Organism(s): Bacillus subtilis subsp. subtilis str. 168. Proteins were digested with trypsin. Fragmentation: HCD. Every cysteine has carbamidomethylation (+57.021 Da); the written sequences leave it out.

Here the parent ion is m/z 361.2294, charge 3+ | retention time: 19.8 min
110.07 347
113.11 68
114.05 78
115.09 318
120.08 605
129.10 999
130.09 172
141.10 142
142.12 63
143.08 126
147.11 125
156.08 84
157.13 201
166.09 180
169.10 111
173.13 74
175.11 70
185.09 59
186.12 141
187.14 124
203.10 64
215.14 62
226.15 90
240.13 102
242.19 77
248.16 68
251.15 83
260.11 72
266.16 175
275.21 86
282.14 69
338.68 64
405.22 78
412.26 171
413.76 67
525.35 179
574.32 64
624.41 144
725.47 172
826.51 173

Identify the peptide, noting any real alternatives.
AAITTVLHKK
ID confidence: high, 99%

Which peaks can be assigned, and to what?
110.07	imm H
115.09	a2
129.10	y1-H2O
130.09	y1-NH3
143.08	b2
147.11	y1
275.21	y2
412.26	y3
413.76	y7++
525.35	y4
624.41	y5
725.47	y6
826.51	y7

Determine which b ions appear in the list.
b2.

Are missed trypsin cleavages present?
Uncut after K9; total 1.